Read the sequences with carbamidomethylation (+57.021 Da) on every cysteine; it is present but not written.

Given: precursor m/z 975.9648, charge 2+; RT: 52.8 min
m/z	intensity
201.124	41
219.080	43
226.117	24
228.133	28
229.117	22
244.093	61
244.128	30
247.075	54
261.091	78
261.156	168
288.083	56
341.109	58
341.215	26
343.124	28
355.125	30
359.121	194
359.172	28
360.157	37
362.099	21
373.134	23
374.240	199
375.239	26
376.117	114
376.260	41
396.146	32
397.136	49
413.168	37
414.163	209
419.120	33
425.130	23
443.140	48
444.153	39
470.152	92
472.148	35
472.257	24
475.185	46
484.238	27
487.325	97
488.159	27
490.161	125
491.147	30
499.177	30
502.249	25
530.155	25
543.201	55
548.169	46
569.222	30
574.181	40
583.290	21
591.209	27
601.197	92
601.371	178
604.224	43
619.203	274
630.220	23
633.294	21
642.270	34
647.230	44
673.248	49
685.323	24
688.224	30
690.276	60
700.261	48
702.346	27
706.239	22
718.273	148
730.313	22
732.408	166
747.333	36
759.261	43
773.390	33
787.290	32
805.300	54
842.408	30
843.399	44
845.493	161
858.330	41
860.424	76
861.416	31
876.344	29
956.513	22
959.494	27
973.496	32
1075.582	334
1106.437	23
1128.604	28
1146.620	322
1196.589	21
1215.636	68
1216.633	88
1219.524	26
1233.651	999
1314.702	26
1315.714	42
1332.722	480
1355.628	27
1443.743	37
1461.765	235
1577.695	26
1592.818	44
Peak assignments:
mz,ion
201.12,internal-EV-CO
219.08,internal-DM-CO
228.13,internal-NI
229.12,internal-EV
244.09,b3
244.13,y2-NH3
247.08,internal-DM
261.09,internal-ME
261.16,y2
288.08,internal-GDD
341.11,b4-H2O
359.12,b4
360.16,internal-MEV
362.10,internal-DDM
374.24,y3
376.12,internal-DME
472.15,b5-H2O
472.26,internal-LMNI
475.19,internal-DMEV
487.33,y4
490.16,b5
491.15,internal-DDME
591.21,a6
601.20,b6-H2O
601.37,y5
619.20,b6
690.28,a7
700.26,b7-H2O
718.27,b7
732.41,y6
787.29,b8-H2O
805.30,b8
845.49,y7
858.33,b9-H2O
876.34,b9
1075.58,y9
1106.44,b11
1128.60,y10-H2O
1146.62,y10
1215.64,y11-H2O
1216.63,y11-NH3
1219.52,b12
1233.65,y11
1314.70,y12-H2O
1332.72,y12
1443.74,y13-H2O
1461.77,y13
1577.70,b15
1592.82,y14
Match: AGDDMEVSATELMNILNK
Conf.: 0.99
Mods: none
Formula: C80H135N21O31S2
Theoretical neutral mass: 1949.9074 Da
Precursor mass error: +3.9 ppm
Matched intensity: 75%
Backbone bonds with an ion: 13 of 17
Source protein: Calpain small subunit 1 (CAPNS1, P04632)
Position in protein: 109-126
Measured neutral mass: 1949.915 Da

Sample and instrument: Sample source (organism): Homo sapiens. The sample: run type: fraction series; material: cell lysate tryptic digest; method: 2D SCX-RP UHPLC-MS/MS, short gradients; fraction: SCX 5 mM salt step. Fragmentation by HCD.